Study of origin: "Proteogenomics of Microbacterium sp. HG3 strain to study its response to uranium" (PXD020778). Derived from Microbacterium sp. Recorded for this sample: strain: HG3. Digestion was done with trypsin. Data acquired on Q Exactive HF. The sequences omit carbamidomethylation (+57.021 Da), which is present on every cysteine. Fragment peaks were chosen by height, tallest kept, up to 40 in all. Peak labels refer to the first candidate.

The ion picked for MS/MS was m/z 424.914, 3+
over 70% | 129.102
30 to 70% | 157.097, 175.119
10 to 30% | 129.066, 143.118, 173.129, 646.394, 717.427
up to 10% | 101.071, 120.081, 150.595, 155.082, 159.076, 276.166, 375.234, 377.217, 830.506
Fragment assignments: 101.071 [AG-CO internal], 129.066 [AG internal], 129.102 [a(2)], 157.097 [b(2)], 159.076 [AS internal], 175.119 [y(1)], 646.394 [y(5)], 717.427 [y(6)], 830.506 [y(7)]
Proposed peptide: GVAGASIAEITKR, 90%
Formula: C54H97N17O18
Monoisotopic mass: 1271.7197 Da
Order not shown by the fragments: G1-V2, A3-S6, E9-K12